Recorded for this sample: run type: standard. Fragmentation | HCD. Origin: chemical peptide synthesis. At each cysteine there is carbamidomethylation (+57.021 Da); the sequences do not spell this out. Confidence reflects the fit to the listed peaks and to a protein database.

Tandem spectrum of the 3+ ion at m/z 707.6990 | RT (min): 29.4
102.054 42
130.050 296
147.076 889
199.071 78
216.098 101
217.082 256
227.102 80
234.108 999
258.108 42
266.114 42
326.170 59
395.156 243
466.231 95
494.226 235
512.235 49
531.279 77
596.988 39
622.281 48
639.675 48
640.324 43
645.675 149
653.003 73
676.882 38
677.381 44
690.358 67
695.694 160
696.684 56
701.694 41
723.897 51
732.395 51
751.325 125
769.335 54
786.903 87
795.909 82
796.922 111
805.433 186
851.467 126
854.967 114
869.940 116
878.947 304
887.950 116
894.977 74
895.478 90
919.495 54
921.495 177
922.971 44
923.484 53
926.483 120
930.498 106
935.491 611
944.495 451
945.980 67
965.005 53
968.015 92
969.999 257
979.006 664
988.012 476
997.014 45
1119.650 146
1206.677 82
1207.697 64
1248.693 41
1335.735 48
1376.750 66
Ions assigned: 102.054 (a1), 130.050 (y1-NH3), 147.076 (y1), 216.098 (y2-H2O), 217.082 (y2-NH3), 227.102 (internal PE), 234.108 (y2), 258.108 (internal QE), 266.114 (b3-H2O), 326.170 (internal PEV), 395.156 (b4-H2O), 494.226 (b5-H2O), 512.235 (b5), 531.279 (y5), 622.281 (b6-H2O), 640.324 (b11²⁺), 645.675 (y17³⁺), 676.882 (y12²⁺), 677.381 (y12²⁺ M+1), 701.694 (precursor-H2O³⁺), 732.395 (y13-H2O²⁺), 751.325 (b7-H2O), 769.335 (b7), 786.903 (b14-H2O²⁺), 795.909 (b14²⁺), 796.922 (y14-NH3²⁺), 805.433 (y14²⁺), 854.967 (y15²⁺), 878.947 (b16-H2O²⁺), 887.950 (b16²⁺), 919.495 (y16²⁺), 935.491 (b17-H2O²⁺), 944.495 (b17²⁺), 968.015 (y17²⁺), 979.006 (b18-H2O²⁺), 988.012 (b18²⁺), 1335.735 (y12-NH3)
Rank 1: EGPEVQEPEKRPLTPSLSQ (very high)
Modifications: none
Formula: C91H149N25O33
Precursor mass error: +0.1 ppm
Intensity explained: 76%
Cleavages seen: 10 of 18
Neutral mass: 2120.075 Da